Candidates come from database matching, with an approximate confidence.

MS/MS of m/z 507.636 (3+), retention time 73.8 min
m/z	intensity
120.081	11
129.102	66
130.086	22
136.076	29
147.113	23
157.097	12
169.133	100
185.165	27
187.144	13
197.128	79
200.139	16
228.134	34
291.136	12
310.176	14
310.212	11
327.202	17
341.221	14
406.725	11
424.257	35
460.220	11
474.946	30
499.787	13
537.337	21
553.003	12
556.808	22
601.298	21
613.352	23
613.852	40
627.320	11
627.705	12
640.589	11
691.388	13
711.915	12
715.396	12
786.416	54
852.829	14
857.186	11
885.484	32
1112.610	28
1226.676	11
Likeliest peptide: VPVINIVK[Carbamidomethyl]AGYYK, 0.90
Modified residues: carbamidomethylation on K8 | Molecular formula: C73H117N17O18 | Calculated mass: 1519.8763 Da | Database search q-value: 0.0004 | From protein: Large ribosomal subunit protein uL15 (LOC113508582, A0A7E5X521) | Residues: 98-110 | Protein's organism: Trichoplusia ni | Precursor neutral mass: 1519.886 Da
Assigned peaks: y1-H2O 129.102; y1-NH3 130.086; Imm-Y 136.076; y1 147.113; a2 169.133; b2 197.128; internal-IN-CO 200.139; internal-IN 228.134; y2 310.176; internal-PVI 310.212; internal-VIN 327.202; internal-INI 341.221; internal-PVIN 424.257; y8^2+ 499.787; internal-PVINI 537.337; y9^2+ 556.808; y5 601.298; y10^2+ 613.352; y6 786.416; y7 885.484; y9 1112.610

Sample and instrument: Sample source (organism): Trichoplusia ni. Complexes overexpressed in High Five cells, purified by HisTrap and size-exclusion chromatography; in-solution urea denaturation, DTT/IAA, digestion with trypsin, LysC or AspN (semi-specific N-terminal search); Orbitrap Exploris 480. Experimental condition: strain: High Five cells; material: purified recombinant human UBR4/KCMF1/CALM1 complex with copurified insect proteins; extract: HisTrap affinity and size-exclusion purification. Enzymatic digestion was performed using trypsin. Spectra were acquired by HCD fragmentation; the instrument was Orbitrap Exploris 480.